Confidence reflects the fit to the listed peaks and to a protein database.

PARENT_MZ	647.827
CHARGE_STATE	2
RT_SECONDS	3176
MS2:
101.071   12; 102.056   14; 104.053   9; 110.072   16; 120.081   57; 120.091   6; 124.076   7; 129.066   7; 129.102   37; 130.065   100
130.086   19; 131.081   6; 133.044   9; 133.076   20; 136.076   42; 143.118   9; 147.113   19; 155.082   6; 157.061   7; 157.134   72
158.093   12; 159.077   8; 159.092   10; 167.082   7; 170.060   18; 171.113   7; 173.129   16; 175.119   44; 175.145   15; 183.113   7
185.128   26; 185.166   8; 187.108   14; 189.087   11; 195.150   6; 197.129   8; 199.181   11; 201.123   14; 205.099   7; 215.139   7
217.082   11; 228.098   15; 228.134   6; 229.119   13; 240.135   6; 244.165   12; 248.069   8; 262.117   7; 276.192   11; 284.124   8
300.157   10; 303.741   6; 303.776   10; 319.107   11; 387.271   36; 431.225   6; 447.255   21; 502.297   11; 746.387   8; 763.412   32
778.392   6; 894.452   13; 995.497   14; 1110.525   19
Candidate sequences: {"ALDTMNFDLVR": "99%"}
Modifications: none; Elemental formula: C56H91N15O18S; Calculated monoisotopic mass: 1293.6387 Da; Matched intensity: 35%; Bond coverage: 7 of 10; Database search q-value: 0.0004; Protein match: Polyadenylate-binding protein (pAbp, P21187); Location: 59-69; Protein's organism: Drosophila melanogaster; Observed mass: 1293.639 Da; Residues the ladder does not order: A1-L2, N6-F7, L9-V10
What each peak is: a2 157.134, immonium F 120.081, y1 175.119, y3 387.271, y6 763.412, b2 185.128, y9 1110.525, y8 995.497, y7 894.452, y1-17 158.093, y4 502.297, b3 300.157, immonium M 104.053, y6-17 746.387

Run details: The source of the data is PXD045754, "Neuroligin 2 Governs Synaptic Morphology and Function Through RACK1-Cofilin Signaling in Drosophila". The specimen is from Drosophila melanogaster. Experimental condition: extract: affinity pull-down. Peptides were generated by digestion with trypsin. Which instrument and fragmentation? Q Exactive and HCD.